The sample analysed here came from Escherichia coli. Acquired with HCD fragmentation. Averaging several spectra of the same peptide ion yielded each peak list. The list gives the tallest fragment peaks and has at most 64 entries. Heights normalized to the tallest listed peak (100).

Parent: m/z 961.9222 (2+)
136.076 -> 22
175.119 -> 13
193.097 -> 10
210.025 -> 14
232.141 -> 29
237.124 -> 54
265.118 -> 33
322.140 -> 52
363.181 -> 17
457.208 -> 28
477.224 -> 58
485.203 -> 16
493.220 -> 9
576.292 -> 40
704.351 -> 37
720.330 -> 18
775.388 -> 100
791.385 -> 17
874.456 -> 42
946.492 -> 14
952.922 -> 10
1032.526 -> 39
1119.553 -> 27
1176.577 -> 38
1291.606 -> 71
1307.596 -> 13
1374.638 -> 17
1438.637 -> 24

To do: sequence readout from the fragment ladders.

A precursor at m/z 961.9222 with charge 2+ means a neutral mass of 1921.830 Da.

Start at 19.018 (water plus a proton) and follow the y series from the C-terminus:
y1 175.119: +156.101 = R
y2 232.141: +57.022 = G
y3 363.181: +131.040 = M
y4 477.224: +114.043 = N
y5 576.292: +99.068 = V
y6 704.351: +128.059 = Q
y7 775.388: +71.037 = A
y8 874.456: +99.068 = V
y10 1032.526: +158.070 = a mass that would fit A + S, or G + T
y11 1119.553: +87.027 = S
y12 1176.577: +57.024 = G
y13 1291.606: +115.029 = maybe D
y14 1438.637: +147.031 = M(+15.99)
MH+ - last y ion: 484.20 = residues left unassigned

Series: b; read from: N-terminus; start: a proton (1.007):
b2 265.118: +264.111 = a mass that would fit T + Y
b3 322.140: +57.022 = G
b4 485.203: +163.063 = Y

Together the steps give {264.111}GYM(ox){115.029}GS{158.070}VAQVNMGR, with each open stretch written as its mass.

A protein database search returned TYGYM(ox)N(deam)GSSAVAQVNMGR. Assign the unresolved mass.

264.111: TY, 264.111 by calculation
115.029: N(deam), 115.027 by calculation
158.070: SA, 158.069 by calculation
Its calculated mass is 1921.830 Da, and the precursor gives 1921.830.

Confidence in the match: secure
Labelled peaks: 775.388 [y7], 1291.606 [y13], 477.224 [y4], 237.124 [a2], 322.140 [b3], 874.456 [y8], 576.292 [y5], 1032.526 [y10], 1176.577 [y12], 704.351 [y6], 265.118 [b2], 232.141 [y2], 457.208 [a4], 1119.553 [y11], 1438.637 [y14], 136.076 [Imm-Y], 363.181 [y3], 1374.638 [y14-CH4SO], 485.203 [b4], 175.119 [y1], 952.922 [precursor-H2O^2]